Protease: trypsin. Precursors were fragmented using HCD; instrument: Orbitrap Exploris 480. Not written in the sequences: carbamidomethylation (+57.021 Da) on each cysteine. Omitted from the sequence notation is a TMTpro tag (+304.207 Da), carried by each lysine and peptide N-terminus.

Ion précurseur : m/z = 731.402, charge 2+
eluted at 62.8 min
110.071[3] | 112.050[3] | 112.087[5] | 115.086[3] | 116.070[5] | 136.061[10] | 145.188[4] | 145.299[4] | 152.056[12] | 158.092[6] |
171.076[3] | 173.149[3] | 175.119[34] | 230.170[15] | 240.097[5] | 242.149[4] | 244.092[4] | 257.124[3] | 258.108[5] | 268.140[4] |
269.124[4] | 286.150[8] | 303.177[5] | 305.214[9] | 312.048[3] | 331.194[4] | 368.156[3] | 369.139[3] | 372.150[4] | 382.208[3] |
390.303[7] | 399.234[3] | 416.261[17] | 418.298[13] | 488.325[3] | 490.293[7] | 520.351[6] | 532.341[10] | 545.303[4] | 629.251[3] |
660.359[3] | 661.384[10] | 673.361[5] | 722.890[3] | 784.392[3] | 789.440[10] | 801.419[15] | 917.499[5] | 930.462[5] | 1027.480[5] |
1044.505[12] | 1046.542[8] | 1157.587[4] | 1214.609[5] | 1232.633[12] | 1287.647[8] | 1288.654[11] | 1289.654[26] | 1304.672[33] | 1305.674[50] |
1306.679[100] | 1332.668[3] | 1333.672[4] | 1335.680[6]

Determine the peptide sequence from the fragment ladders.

The precursor, m/z 731.402 with charge state 2+, has neutral mass 1460.789 Da.

Here is the y series, read from the C-terminus and starting from water plus a proton (19.018):
y1 175.119: +156.101 = R
y2 303.177: +128.058 = Q
y3 416.261: +113.084 = L/I
y4 545.303: +129.042 = E
y5 673.361: +128.058 = Q
y6 801.419: +128.058 = Q
y7 930.462: +129.043 = E
y8 1044.505: +114.043 = N
Gap from the last y ion to MH+: 417.29 = L/I with the terminal +304.21

We read the b series from the N-terminus, starting from a proton (1.007):
b1 418.298: +417.291 = L/I with the terminal +304.21
b2 532.341: +114.043 = N
b3 661.384: +129.043 = E
b4 789.440: +128.056 = Q
b5 917.499: +128.059 = Q
b6 1046.542: +129.043 = E
The gap from the last b ion to the whole peptide (MH+, less water) is 397.24, which corresponds to an unresolved gap

The matching sequence is LNEQQELQR, which has a calculated mass of 1460.791 Da. Note that the steps do not separate L from I.

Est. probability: 0.99
Fragment annotation:
112.09: imm R-17
158.09: y1-17
175.12: y1
286.15: y2-17
303.18: y2
305.21: cleaved tag
372.15: int NEQ
390.30: a1
399.23: y3-17
416.26: y3
418.30: b1
532.34: b2
545.30: y4
661.38: b3
673.36: y5
722.89: parent-17^2
784.39: y6-17
789.44: b4
801.42: y6
917.50: b5
930.46: y7
1027.48: y8-17
1044.51: y8
1046.54: b6